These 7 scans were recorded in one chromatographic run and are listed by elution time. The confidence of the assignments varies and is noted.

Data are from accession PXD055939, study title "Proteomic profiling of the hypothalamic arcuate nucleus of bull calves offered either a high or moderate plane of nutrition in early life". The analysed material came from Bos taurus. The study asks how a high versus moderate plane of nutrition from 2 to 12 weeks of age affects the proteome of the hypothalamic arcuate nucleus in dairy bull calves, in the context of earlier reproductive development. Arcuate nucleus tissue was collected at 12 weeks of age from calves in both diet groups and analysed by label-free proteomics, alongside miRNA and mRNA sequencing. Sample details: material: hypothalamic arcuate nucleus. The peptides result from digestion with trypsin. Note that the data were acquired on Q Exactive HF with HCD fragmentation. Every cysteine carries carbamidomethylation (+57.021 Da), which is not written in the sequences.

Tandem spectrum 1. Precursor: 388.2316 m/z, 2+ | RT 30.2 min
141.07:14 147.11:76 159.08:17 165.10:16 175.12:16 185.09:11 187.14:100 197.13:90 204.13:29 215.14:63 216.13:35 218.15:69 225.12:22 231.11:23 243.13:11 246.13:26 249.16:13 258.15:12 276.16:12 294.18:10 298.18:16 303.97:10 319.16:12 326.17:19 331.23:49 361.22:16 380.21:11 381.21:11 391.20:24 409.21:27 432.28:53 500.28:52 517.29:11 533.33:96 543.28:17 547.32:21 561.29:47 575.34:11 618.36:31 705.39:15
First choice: ELTTLAK
Reliability: 99%
Not ruled out: nothing close
Marked peaks:
147.11  y1
215.14  a2
218.15  y2
225.12  b2-H2O
243.13  b2
326.17  b3-H2O
331.23  y3
432.28  y4
533.33  y5

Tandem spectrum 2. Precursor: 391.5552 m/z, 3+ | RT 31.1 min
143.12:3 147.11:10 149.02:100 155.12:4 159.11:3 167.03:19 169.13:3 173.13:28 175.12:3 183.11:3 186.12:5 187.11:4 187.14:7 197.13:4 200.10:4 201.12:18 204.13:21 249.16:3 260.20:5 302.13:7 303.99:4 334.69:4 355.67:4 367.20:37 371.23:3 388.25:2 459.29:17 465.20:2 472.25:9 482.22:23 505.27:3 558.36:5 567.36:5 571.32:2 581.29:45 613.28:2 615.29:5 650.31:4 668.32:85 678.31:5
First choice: LKDEEVAQLK
Reliability: 90%
Not ruled out: nothing close
Marked peaks:
147.11  y1
260.20  y2
371.23  y3-NH3
388.25  y3
459.29  y4
505.27  b9-NH3++
558.36  y5
615.29  b5

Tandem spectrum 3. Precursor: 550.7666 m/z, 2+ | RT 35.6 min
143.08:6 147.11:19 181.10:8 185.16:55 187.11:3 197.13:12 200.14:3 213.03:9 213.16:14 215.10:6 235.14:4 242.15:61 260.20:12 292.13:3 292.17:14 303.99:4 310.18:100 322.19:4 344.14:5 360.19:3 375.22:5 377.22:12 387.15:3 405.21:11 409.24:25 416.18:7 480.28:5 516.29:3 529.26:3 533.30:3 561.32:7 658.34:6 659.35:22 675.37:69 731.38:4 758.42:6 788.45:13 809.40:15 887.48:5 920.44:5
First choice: YQDAEALYK
Reliability: 90%
Not ruled out: nothing close
Marked peaks:
147.11  y1
292.13  b2
292.17  y2-H2O
310.18  y2
387.15  int. DAEA
809.40  y7
920.44  y8-NH3

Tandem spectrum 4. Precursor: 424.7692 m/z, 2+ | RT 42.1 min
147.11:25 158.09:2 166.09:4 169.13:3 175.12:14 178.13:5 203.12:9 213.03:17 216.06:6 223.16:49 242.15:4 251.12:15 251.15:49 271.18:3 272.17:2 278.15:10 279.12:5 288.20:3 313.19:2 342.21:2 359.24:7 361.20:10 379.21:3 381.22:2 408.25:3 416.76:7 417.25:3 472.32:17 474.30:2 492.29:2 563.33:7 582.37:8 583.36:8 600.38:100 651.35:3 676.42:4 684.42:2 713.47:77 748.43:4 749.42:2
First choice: LQLLPHK
Reliability: 45%
Not ruled out: QLLLSFK (40%)
Different peptides fit this precursor.
Marked peaks for the leading candidate:
147.11  y1
242.15  b2
381.22  y3
684.42  b6-H2O

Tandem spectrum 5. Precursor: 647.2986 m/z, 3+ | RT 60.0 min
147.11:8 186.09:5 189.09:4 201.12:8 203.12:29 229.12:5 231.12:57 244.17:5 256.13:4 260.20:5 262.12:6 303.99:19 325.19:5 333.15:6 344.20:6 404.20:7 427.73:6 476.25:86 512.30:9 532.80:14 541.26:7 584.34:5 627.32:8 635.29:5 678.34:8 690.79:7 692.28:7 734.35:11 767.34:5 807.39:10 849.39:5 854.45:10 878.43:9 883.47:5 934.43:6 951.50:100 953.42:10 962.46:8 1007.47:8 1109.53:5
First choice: STETSADLQEAESAEMLK
Reliability: 90%
Not ruled out: nothing close
Marked peaks:
147.11  y1
189.09  b2
260.20  y2
404.20  y7++
678.34  y6
692.28  b7
807.39  y7
878.43  y8
1007.47  y9

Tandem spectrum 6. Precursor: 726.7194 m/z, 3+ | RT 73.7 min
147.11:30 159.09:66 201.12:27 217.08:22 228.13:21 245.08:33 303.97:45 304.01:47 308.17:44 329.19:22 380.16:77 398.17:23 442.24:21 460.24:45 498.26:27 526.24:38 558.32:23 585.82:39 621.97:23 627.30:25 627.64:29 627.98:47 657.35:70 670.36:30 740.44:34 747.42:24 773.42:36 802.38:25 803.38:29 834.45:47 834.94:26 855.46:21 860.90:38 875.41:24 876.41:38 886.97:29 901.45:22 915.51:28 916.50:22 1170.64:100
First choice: FSYLPATVEPASPAPAHGLPR
Reliability: 90%
Not ruled out: nothing close
Marked peaks:
308.17  int. HGL
380.16  b3-H2O
398.17  b3
498.26  int. PATVE
585.82  y12++
747.42  y7
834.45  y17++
915.51  y9
1170.64  y12

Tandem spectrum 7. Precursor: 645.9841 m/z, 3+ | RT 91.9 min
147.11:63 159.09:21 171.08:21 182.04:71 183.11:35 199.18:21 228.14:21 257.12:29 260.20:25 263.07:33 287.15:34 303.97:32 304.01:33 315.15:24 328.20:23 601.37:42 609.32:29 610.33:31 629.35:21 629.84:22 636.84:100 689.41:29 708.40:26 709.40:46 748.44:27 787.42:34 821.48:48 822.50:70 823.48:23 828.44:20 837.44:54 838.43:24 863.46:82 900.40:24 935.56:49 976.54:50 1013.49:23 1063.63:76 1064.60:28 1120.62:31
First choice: DM[+15.9949]TDISHGYEDLGLLLK
Reliability: 90%
Not ruled out: nothing close
Marked peaks:
147.11  y1
260.20  y2
263.07  b2
629.35  y11++
629.84  y11++ isotope
828.44  y15-H2O++
837.44  y15++
1120.62  y10
Apparently also in the isolation window: QWIDFGGNLIK (2+), giving b2 315.15, y6 601.37, y7 748.44, y8 863.46, y9 976.54